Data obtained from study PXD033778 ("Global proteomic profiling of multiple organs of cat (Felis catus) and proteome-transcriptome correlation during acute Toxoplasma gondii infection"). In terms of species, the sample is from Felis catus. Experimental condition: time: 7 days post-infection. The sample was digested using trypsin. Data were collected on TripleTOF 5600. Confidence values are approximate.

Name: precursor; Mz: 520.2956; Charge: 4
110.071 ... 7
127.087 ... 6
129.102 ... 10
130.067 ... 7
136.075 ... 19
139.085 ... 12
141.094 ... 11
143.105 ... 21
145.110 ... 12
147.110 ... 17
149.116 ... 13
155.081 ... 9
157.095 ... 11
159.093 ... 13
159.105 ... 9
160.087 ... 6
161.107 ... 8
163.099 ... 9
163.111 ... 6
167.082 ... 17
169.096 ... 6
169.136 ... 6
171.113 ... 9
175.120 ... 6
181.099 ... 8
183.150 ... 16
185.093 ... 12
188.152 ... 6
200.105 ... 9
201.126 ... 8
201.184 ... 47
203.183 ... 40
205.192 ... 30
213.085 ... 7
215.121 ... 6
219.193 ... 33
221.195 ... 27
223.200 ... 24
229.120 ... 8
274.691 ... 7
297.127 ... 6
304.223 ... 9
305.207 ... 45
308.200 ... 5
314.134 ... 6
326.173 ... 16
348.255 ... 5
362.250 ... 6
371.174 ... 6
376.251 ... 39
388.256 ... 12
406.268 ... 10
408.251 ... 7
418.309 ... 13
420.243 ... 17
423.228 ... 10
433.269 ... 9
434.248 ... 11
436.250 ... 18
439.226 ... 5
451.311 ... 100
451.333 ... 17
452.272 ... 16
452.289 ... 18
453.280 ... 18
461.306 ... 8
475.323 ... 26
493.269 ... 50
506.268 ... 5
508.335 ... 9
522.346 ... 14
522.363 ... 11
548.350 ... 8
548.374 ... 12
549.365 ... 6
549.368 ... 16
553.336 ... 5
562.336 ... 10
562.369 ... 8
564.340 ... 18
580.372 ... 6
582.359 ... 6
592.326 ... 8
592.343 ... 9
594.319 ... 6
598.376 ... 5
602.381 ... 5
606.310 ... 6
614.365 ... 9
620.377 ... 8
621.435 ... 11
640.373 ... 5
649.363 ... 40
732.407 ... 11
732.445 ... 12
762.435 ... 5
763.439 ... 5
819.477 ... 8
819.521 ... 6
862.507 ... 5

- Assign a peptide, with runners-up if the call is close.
  [+304.2054]-MGVGPPLDSTPTVAK[+304.2054] (confident, 99%)

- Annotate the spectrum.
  {"y1": 451.311, "y2": 522.363, "y3": 621.435, "y5": 819.521, "b1": 436.250, "b2": 493.269, "b3": 592.343, "b4": 649.363, "y6-NH3++": 452.272, "a1": 408.251, "a3": 564.340}

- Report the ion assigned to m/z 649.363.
  You are looking at b4 at m/z 649.363, which corresponds to the first 4 residues (MGVG), charge 1+.

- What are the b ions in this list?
  b1, b2, b3 and b4.

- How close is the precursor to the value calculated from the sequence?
  Calc. m/z 520.2998, error -8.2 ppm.

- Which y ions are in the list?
  y1, y2, y3 and y5.